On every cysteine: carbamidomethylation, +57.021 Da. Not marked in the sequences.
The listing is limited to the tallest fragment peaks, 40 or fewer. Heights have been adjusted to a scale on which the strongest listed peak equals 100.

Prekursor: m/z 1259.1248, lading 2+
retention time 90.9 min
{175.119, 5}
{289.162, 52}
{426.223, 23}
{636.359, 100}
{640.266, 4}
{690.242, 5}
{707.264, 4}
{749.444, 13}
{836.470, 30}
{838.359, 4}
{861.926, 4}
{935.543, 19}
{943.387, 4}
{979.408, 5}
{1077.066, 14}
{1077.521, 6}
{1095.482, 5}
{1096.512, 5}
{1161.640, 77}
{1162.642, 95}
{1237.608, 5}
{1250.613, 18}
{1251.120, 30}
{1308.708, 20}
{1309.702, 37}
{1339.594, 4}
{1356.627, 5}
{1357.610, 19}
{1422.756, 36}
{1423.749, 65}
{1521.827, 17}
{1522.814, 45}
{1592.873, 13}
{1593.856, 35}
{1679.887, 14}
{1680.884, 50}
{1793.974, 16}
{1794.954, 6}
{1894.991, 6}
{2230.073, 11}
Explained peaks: 636.359 y6; 1162.642 y11 iso1; 1161.640 y11; 289.162 y3; 1422.756 y13; 1251.120 precursor-NH3^2+ iso1; 836.470 y8; 426.223 y4; 1308.708 y12; 935.543 y9; 1250.613 precursor-NH3^2+; 1521.827 y14; 1679.887 y16; 749.444 y7; 1592.873 y15; 175.119 y1; 979.408 b10-NH3; 1339.594 b13-NH3; 707.264 b7-H2O; 838.359 b8
Assignment: YSDNGSTLSAVNFPEVSLPLHGGR
Certainty: 0.99
Runners-up: none close
Modifications: none | Elemental formula: C110H169N31O37 | Calculated monoisotopic mass: 2516.2296 Da | Matched intensity: 62% | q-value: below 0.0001 | Species: Escherichia coli | Stretches of unproven order: Y1-L8, P14-E15, P19-L20

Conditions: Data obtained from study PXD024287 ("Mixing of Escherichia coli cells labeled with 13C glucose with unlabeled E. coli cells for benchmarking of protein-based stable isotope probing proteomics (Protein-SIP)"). The sample originates from Escherichia coli. Experimental condition: strain: K-12; material: cell pellet; medium: M9 minimal medium with glucose. Enzyme used for proteolysis: trypsin. The mass spectrometer used was Q Exactive Plus, with HCD as the fragmentation method.